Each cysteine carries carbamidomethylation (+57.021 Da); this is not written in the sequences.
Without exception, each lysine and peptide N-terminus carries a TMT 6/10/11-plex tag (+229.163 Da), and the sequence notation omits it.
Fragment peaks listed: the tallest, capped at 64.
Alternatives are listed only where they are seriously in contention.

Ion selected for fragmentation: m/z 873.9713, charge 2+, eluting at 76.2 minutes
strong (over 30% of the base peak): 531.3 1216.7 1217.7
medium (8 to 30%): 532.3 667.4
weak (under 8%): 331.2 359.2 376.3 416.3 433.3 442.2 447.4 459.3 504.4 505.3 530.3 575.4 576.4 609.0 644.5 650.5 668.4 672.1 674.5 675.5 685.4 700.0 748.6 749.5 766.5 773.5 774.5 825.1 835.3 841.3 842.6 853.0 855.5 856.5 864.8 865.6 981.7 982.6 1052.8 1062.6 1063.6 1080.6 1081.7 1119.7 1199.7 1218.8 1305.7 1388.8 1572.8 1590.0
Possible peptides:
#1 EGDPGPAQVPQPAVR - near certain
Formula: C73[13C]4H124N21[15N]O24
Monoisotopic mass: 1745.9263 Da
Matched intensity: 73%
Bonds covered: 8 of 14
From protein: Uncharacterized protein KIAA1671 (KIAA1671, Q9BY89)
Residues: 919-933
Neutral mass: 1745.928 Da
Assignments:
766.5 → y7
1216.7 → y12
359.2 → b1
416.3 → b2
531.3 → b3
685.4 → b5
981.7 → b8
1080.6 → b9
1305.7 → b11
1572.8 → b14
667.4 → y6 or b5-H2O
532.3 → b3 iso1
982.6 → b8 iso1
1081.7 → b9 iso1
1217.7 → y12 iso1

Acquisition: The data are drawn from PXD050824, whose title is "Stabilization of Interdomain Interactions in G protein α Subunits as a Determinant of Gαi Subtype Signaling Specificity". Origin (species): Homo sapiens. The proteins underwent trypsin digestion. Mass spectrometer Orbitrap Fusion, fragmentation CID. Expect fragment mass errors of up to 0.5 m/z.